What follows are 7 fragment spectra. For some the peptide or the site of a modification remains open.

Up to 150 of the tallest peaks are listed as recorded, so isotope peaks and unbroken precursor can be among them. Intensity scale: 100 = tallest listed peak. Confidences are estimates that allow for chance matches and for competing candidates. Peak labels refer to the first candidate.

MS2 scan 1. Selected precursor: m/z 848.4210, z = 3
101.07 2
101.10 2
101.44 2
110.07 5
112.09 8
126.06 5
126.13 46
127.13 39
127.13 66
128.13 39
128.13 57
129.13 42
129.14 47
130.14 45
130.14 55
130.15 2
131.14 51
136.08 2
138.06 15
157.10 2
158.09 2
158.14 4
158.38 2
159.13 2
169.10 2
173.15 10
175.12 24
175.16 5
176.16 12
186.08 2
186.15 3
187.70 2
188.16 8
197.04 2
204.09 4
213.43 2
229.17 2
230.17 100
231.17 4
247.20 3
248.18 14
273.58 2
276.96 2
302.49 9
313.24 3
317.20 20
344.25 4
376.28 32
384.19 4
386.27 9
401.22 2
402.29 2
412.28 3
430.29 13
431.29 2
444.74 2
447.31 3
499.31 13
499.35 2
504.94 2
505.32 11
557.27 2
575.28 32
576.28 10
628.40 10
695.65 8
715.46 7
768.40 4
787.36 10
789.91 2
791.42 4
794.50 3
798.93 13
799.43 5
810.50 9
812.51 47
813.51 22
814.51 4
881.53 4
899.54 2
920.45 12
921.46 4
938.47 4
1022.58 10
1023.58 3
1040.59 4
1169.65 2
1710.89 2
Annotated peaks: y1 (376.28), y2 (505.32), y4 (715.46), y5 (812.51), b1 (317.20), b2 (430.29), y5-H2O (794.50), y6-H3PO4 (881.53), b2-H2O (412.28), b3-H3PO4 (499.31), b5-H3PO4 (791.42), b6-H3PO4 (920.45), a2 (402.29), immonium H (110.07), immonium R-NH3 (112.09), immonium Y (136.08), intact tag (230.17), reporter (126.13), reporter (127.13), reporter (127.13), reporter (128.13), reporter (128.13), reporter (129.13), reporter (129.14), reporter (130.14), reporter (130.14), reporter (130.15), reporter (131.14), intact tag 13C (231.17), b2 13C (431.29), y5 13C (813.51), y5 13C2 (814.51), b6-H3PO4 13C (921.46)
Putative IDs:
1. [+229.1629]-SLS[+79.9663]YEEPRRHS[+79.9663]PPIEK[+229.1629] [98%]
Mods: a TMT 6/10/11-plex tag on the N-terminus, phosphorylation on S3, phosphorylation on S11 and a TMT 6/10/11-plex tag on K16; Elemental formula: C100[13C]8H175N27[15N]2O37P2; Calculated mass: 2542.2388 Da; Mass error: +0.9 ppm; Protein match: mRNA-decapping enzyme 1B (DCP1B, Q8IZD4); Order not shown by the fragments: S3-S11, P13-I14

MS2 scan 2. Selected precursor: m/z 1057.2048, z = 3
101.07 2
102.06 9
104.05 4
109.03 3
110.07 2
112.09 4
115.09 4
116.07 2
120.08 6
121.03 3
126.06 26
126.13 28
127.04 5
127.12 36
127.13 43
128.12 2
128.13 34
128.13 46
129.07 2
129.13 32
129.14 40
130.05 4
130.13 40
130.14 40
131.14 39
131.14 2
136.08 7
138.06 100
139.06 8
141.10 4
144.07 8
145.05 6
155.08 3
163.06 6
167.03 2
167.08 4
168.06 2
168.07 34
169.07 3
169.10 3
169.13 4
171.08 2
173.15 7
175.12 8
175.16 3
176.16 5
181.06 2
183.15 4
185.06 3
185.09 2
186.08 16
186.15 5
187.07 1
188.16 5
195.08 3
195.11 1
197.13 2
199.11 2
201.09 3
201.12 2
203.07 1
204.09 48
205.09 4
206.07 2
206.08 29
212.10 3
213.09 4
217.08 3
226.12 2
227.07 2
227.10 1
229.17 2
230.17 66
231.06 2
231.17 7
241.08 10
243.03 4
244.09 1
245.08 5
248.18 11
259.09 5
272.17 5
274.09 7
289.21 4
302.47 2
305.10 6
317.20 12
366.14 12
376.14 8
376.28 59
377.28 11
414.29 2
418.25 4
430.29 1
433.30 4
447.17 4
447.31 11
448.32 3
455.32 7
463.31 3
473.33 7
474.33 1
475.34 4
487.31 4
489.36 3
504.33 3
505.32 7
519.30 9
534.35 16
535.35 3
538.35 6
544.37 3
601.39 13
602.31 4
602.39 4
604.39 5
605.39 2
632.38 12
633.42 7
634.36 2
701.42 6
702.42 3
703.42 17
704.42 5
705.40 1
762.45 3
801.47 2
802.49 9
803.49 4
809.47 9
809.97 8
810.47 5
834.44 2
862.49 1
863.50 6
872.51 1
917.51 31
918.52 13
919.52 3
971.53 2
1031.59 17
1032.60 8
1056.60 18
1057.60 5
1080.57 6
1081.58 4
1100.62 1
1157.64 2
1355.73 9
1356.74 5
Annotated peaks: none
Putative IDs: no reliable match

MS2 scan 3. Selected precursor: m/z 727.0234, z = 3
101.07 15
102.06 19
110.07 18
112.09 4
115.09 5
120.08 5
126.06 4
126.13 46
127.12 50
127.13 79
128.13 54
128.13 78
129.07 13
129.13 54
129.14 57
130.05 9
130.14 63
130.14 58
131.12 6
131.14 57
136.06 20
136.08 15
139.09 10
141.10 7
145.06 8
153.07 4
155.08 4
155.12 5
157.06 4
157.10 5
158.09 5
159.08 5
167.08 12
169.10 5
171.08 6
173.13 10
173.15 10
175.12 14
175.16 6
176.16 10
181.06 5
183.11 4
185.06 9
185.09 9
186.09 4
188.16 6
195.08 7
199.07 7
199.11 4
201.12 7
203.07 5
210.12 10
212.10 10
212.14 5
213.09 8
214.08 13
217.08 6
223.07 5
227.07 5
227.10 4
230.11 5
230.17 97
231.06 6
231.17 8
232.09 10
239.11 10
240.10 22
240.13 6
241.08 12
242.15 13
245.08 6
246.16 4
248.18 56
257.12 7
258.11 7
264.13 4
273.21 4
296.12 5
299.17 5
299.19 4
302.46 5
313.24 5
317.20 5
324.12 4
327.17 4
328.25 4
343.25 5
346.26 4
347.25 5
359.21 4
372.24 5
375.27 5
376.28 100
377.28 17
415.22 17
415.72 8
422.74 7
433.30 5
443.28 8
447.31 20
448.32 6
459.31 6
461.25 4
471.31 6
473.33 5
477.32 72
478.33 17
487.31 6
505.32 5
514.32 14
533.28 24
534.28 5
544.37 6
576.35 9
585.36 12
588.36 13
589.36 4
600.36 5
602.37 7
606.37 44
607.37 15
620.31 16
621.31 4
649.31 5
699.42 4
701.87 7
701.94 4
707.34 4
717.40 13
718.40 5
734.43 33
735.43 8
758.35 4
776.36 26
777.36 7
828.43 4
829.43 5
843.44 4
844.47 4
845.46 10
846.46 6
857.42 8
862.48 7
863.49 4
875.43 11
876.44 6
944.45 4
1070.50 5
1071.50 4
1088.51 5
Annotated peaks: y1 (376.28), y2 (477.32), y3 (606.37), y4 (734.43), y5 (862.48), b1 (317.20), b3 (533.28), b4 (620.31), y2-H2O (459.31), y3-H2O (588.36), y4-NH3 (717.40), y5-H2O (844.47), y5-NH3 (845.46), y5-H2O^2 (422.74), b6-H3PO4 (776.36), b7-H3PO4 (875.43), int. SGS-H2O (214.08), int. SGS (232.09), immonium Q (101.07), immonium E (102.06), intact tag (230.17), reporter (126.13), reporter (127.12), reporter (127.13), reporter (128.13), reporter (128.13), reporter (129.13), reporter (129.14), reporter (130.14), reporter (130.14), reporter (131.14), intact tag 13C (231.17), y1 13C (377.28), y2 13C (478.33), b3 13C (534.28), y3-H2O 13C (589.36), y3 13C (607.37), b4 13C (621.31), y4-NH3 13C (718.40), y4 13C (735.43), b6-H3PO4 13C (777.36), y5-NH3 13C (846.46), y5 13C (863.49), b7-H3PO4 13C (876.44)
Putative IDs:
1. [+229.1629]-STDSS[+79.9663]SVSGSLQQETK[+229.1629] [50%]
2. [+229.1629]-STDSSS[+79.9663]VSGSLQQETK[+229.1629] [30%]
3. [+229.1629]-STDSSSVS[+79.9663]GSLQQETK[+229.1629] [10%]
4. [+229.1629]-STDSSSVSGS[+79.9663]LQQETK[+229.1629] [5%]
Protein match: Caspase activity and apoptosis inhibitor 1 (CAAP1, Q9H8G2)

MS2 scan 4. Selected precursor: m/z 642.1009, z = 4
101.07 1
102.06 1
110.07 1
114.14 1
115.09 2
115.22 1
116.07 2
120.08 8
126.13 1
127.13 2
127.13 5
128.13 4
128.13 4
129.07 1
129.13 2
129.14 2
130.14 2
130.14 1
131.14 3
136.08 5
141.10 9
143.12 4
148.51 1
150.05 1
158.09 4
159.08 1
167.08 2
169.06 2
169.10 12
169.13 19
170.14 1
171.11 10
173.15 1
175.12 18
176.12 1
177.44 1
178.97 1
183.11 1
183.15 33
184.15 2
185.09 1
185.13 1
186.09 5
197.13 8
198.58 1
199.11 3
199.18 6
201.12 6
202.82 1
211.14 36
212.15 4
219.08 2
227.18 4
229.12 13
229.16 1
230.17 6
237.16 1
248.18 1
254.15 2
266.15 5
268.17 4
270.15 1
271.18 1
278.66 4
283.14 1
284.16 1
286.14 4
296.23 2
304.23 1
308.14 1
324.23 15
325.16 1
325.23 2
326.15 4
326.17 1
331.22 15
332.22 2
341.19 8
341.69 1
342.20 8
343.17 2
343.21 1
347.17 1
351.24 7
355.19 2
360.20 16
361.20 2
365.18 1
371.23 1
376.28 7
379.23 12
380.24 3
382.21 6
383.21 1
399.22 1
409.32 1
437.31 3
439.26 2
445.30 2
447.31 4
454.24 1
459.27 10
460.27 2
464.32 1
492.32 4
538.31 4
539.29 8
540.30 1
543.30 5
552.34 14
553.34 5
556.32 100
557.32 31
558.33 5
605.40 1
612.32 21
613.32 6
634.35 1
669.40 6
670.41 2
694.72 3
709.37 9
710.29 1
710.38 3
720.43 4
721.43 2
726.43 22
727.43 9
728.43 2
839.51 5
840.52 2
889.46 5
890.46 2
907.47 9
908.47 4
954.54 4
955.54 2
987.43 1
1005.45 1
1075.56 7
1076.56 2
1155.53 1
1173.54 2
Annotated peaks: none
Putative IDs: no peptide assigned

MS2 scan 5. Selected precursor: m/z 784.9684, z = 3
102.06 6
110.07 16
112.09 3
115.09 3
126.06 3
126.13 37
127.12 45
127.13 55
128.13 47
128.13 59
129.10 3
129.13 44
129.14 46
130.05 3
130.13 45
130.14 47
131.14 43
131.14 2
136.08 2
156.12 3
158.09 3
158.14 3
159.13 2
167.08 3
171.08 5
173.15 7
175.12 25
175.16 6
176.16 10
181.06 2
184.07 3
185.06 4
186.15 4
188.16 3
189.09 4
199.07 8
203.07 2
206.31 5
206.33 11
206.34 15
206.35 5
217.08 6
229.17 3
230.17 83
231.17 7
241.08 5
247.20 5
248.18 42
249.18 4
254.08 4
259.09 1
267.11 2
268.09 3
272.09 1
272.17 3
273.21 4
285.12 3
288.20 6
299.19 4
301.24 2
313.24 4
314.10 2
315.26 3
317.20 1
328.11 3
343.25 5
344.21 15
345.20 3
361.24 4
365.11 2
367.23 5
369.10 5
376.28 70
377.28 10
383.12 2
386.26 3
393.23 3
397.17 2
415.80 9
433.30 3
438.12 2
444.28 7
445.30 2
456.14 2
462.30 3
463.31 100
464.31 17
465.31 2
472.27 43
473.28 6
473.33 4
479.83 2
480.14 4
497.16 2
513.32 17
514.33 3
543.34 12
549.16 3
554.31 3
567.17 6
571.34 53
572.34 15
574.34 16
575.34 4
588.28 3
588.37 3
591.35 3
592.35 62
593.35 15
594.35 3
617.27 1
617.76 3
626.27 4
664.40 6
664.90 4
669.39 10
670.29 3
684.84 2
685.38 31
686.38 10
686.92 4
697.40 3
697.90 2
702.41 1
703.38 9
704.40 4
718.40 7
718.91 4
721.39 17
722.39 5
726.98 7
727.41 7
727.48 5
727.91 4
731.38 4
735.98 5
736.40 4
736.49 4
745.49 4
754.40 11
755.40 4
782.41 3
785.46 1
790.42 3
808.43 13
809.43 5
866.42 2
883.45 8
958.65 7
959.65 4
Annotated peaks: y1 (376.28), y2 (463.31), y3 (592.35), y4 (721.39), y5 (808.43), b1 (344.21), b2 (472.27), b3 (571.34), b4 (685.38), y2-H2O (445.30), y3-H2O (574.34), y4-H2O (703.38), y5-H2O (790.42), b3-NH3 (554.31), b5-H3PO4 (754.40), b6-H3PO4 (883.45), a2 (444.28), a3 (543.34), int. DS-H2O (185.06), int. SE-CO (189.09), int. SE-H2O (199.07), int. DS (203.07), int. SE (217.08), int. EE-H2O (241.08), int. EE (259.09), immonium E (102.06), intact tag (230.17), reporter (126.13), reporter (127.12), reporter (127.13), reporter (128.13), reporter (128.13), reporter (129.13), reporter (129.14), reporter (130.13), reporter (130.14), reporter (131.14), reporter (131.14), intact tag 13C (231.17), y1 13C (377.28), y2 13C (464.31), y2 13C2 (465.31), b2 13C (473.28), b3 13C (572.34), y3-H2O 13C (575.34), y3 13C (593.35), y3 13C2 (594.35), b4 13C (686.38), y4-H2O 13C (704.40), y4 13C (722.39), b5-H3PO4 13C (755.40), y5 13C (809.43)
Putative IDs:
1. [+229.1629]-NQVNS[+79.9663]ES[+79.9663]DS[+79.9663]DSEESK[+229.1629] [95%]
Mods: a TMT 6/10/11-plex tag on the N-terminus, phosphorylation on S5, phosphorylation on S7, phosphorylation on S9 and a TMT 6/10/11-plex tag on K15; Elemental formula: C78[13C]8H142N21[15N]2O47P3; Calculated mass: 2351.8850 Da; Mass error: -0.7 ppm; Protein match: Transcriptional regulator ATRX (ATRX, P46100); Order not shown by the fragments: S5-D10

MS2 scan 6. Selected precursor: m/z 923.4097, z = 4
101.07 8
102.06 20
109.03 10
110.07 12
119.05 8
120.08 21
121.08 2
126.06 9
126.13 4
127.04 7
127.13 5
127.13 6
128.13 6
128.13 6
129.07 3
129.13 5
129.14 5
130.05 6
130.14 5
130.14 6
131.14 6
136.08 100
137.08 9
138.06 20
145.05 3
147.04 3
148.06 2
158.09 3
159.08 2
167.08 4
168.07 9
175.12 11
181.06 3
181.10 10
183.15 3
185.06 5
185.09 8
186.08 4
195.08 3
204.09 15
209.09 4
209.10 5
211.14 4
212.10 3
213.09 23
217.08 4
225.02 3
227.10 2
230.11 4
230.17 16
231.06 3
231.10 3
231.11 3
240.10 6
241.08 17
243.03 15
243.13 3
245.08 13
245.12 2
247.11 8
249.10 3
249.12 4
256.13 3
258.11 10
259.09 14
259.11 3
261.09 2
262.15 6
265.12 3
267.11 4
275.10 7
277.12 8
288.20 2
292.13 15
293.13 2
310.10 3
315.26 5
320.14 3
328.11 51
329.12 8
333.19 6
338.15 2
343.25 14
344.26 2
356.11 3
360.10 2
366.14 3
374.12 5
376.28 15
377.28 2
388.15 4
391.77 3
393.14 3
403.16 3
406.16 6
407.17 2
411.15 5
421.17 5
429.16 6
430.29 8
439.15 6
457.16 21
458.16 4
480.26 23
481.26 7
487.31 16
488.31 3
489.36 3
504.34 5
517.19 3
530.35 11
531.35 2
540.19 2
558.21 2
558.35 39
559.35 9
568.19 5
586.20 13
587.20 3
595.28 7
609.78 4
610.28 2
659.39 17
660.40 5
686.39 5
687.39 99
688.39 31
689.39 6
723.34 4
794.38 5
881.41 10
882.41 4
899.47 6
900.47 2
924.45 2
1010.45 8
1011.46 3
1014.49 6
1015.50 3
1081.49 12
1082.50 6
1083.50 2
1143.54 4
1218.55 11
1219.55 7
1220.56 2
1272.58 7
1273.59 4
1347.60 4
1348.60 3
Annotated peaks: y1 (175.12), y2 (262.15), y3 (333.19), y4 (480.26), y5 (595.28), y6 (723.34), y7 (794.38), y8 (881.41), y9 (1010.45), y10 (1081.49), y11 (1218.55), y11^2 (609.78), y12 (1347.60), b1 (343.25), b2 (430.29), b3 (487.31), b4 (558.35), b5 (687.39), b7 (899.47), b8 (1014.49), b9 (1143.54), b10 (1272.58), y1-NH3 (158.09), y2-NH3 (245.12), a1 (315.26), a4 (530.35), a5 (659.39), int. GA (129.07), int. SA (159.08), int. PD-CO (185.09), int. EP-H2O (209.09), int. HA (209.10), int. PD (213.09), int. ES (217.08), int. EP (227.10), int. QE-CO (230.11), int. DD (231.06), int. EE-CO (231.10), int. QE-H2O (240.10), int. EE-H2O (241.08), int. LE (243.13), int. DE (245.08), int. EH-H2O (249.10), int. EF-CO (249.12), int. QE (258.11), int. EE (259.09), int. EF-H2O (259.11), int. EM (261.09), int. EH (267.11), int. EF (277.12), int. YQ (292.13), int. EHA-H2O (320.14), int. PDD (328.11), int. EHA (338.15), int. DEE-H2O (356.11), int. DDE (360.10), int. DEE (374.12), int. EFE-H2O (388.15), int. EYQ-H2O (403.16), int. EFE (406.16), int. EYQ (421.17), int. EPDD (457.16), int. PDDEE (586.20), immonium Q (101.07), immonium E (102.06), immonium H (110.07), immonium F (120.08), immonium Y (136.08), intact tag (230.17), reporter (126.13), reporter (127.13), reporter (127.13), reporter (128.13), reporter (128.13), reporter (129.13), reporter (129.14), reporter (130.14), reporter (130.14), reporter (131.14), immonium F 13C (121.08), immonium Y 13C (137.08), int. YQ 13C (293.13), int. PDD 13C (329.12), b1 13C (344.26), int. EFE 13C (407.17), int. EPDD 13C (458.16), y4 13C (481.26), b3 13C (488.31), a4 13C (531.35), b4 13C (559.35), int. PDDEE 13C (587.20), y11^2 13C (610.28), a5 13C (660.40), b5 13C (688.39), b5 13C2 (689.39), y8 13C (882.41), b7 13C (900.47), y9 13C (1011.46), b8 13C (1015.50), y10 13C (1082.50), y10 13C2 (1083.50), y11 13C (1219.55), y11 13C2 (1220.56), b10 13C (1273.59), y12 13C (1348.60)
Putative IDs:
1. [+229.1629]-LSGAEPDDEEYQEFEEMLEHAESAQDFASR as its M+2 isotope [99%]
Mods: a TMT 6/10/11-plex tag on the N-terminus; Elemental formula: C154[13C]4H231N38[15N]O61S; Calculated mass: 3687.5998 Da; Protein match: Vacuole membrane protein 1 (VMP1, Q96GC9); Order not shown by the fragments: P6-D7, Y11-L18

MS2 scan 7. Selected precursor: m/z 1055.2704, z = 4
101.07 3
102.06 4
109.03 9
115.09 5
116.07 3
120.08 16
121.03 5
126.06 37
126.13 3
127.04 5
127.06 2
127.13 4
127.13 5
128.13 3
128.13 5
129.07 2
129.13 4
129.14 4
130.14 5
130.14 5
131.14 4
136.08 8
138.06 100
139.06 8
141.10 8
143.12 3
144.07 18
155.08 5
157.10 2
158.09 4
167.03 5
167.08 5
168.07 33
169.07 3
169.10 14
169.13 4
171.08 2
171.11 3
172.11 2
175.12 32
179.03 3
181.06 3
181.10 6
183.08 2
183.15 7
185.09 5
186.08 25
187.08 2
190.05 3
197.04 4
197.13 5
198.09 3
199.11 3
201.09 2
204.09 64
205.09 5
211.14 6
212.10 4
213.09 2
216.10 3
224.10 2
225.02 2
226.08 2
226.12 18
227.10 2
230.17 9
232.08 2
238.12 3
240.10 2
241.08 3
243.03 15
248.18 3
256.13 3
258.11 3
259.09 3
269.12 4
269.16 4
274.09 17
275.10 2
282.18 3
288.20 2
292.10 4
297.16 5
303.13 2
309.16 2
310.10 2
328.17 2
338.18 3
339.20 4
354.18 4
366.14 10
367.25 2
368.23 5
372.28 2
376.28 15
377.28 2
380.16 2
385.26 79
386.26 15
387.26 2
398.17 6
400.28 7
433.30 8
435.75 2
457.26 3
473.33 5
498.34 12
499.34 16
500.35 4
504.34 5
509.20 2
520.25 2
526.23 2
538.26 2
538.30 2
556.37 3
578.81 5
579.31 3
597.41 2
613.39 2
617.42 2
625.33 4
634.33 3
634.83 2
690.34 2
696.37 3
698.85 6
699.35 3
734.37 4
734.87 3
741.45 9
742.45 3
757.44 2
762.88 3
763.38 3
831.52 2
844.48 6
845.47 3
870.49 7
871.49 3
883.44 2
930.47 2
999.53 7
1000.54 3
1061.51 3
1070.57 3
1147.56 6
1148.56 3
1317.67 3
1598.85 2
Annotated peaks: none
Putative IDs: not identified

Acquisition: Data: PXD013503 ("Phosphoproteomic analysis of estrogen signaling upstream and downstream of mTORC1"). Sample from Homo sapiens. Acquisition instrument: Q Exactive.